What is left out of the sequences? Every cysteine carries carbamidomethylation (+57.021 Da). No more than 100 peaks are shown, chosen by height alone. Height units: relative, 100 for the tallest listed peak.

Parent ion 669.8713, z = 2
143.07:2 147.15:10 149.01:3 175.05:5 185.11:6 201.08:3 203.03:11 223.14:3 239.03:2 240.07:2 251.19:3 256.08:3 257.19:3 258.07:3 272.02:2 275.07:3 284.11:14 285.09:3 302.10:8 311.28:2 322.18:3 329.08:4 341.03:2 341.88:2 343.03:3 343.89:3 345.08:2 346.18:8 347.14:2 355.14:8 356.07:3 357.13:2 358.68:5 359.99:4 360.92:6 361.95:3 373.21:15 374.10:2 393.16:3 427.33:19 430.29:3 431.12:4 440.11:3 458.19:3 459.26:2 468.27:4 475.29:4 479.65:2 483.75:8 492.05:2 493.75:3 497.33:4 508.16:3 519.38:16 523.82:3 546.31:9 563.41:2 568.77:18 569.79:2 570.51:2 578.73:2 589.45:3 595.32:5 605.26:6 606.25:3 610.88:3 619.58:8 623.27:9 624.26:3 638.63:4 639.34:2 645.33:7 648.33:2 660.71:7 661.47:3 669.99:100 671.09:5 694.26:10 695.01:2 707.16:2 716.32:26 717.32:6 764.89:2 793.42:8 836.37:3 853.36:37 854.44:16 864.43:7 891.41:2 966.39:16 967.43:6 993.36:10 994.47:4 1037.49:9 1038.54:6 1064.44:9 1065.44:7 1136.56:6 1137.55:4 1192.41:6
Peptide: TTVALHAVAEAQK
Confidence in the match: almost certain
Modifications: none
Theoretical neutral mass: 1337.7303 Da
Intensity explained: 62%
Bonds covered: 11 of 12
Protein match: Protein RecA (recA, D6GS00)
Position in protein: 88-100
Organism: Filifactor alocis
Stretches of unproven order: none
Fragment matches: 147.15 y1, 175.05 a2, 185.11 b2-H2O, 203.03 b2, 258.07 y2-NH3, 275.07 y2, 284.11 b3-H2O, 302.10 b3, 329.08 y3-NH3, 346.18 y3, 355.14 b4-H2O, 358.68 y7++, 373.21 b4, 374.10 b4 isotope, 427.33 y8++, 468.27 b5-H2O, 483.75 y9++, 497.33 b10++, 519.38 y10++, 546.31 y5, 568.77 y11++, 595.32 a6, 605.26 b6-H2O, 623.27 b6, 624.26 b6 isotope, 645.33 y6, 660.71 precursor-H2O++, 694.26 b7, 716.32 y7, 717.32 y7 isotope, 793.42 b8, 836.37 y8-NH3, 853.36 y8, 854.44 y8 isotope, 864.43 b9, 966.39 y9, 967.43 y9 isotope, 993.36 b10, 994.47 b10 isotope, 1037.49 y10, 1038.54 y10 isotope, 1064.44 b11, 1065.44 b11 isotope, 1136.56 y11, 1137.55 y11 isotope, 1192.41 b12

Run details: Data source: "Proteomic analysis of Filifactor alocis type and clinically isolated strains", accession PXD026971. This one is from Filifactor alocis. Experimental condition: material: cells; medium: fastidious anaerobe agar; time: 3 days; extract: tryptic digest (PreOmics iST). Cleavage enzyme: trypsin. Data were collected with HCD fragmentation on Orbitrap Fusion. Fragment m/z values are accurate only to about 0.5.